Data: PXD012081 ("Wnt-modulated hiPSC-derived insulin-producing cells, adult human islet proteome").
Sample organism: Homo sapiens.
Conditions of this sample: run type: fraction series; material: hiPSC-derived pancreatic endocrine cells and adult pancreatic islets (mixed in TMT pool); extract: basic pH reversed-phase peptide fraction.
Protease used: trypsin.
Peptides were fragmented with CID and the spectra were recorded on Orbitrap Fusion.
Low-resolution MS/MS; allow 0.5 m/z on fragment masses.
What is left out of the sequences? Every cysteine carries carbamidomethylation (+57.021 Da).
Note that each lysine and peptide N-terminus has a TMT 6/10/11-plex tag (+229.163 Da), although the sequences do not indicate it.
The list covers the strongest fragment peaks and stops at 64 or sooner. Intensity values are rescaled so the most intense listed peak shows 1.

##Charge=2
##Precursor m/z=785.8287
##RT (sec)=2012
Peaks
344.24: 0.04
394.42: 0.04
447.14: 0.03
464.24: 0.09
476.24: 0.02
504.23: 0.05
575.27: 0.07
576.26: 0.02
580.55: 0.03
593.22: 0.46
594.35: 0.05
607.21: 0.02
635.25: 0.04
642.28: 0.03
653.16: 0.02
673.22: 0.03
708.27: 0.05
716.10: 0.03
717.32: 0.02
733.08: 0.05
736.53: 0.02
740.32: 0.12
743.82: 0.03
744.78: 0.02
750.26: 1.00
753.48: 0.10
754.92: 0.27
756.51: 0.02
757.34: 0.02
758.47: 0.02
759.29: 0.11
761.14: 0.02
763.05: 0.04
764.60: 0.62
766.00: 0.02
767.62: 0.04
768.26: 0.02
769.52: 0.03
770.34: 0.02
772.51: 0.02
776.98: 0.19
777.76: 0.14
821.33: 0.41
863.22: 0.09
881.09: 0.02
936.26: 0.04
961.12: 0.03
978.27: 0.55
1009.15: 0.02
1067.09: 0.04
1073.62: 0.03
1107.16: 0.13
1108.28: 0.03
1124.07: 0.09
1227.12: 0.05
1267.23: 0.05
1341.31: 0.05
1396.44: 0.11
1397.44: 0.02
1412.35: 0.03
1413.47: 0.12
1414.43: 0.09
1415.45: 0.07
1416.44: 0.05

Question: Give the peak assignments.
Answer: 464.24 y3 +CER, 593.22 y4 +E, 708.27 y5 +D, 821.33 y6 +I, 936.26 y7 +D, 344.24 b1 +N, 504.23 b2 +C, 635.25 b3 +M, 750.26 b4 +D, 863.22 b5 +I, 978.27 b6 +D, 1107.16 b7 +E, 1396.44 b9 +CE, 447.14 y3-NH3, 575.27 y4-H2O, 733.08 b4-NH3, 476.24 a2, 607.21 a3, 776.98 parent-H2O 2+, 594.35 y4 isotope, 1108.28 b7 isotope, 1397.44 b9 isotope

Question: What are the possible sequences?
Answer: NCMDIDECER
Match confidence: 99%

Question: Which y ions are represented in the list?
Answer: y3, y4, y5, y6 and y7.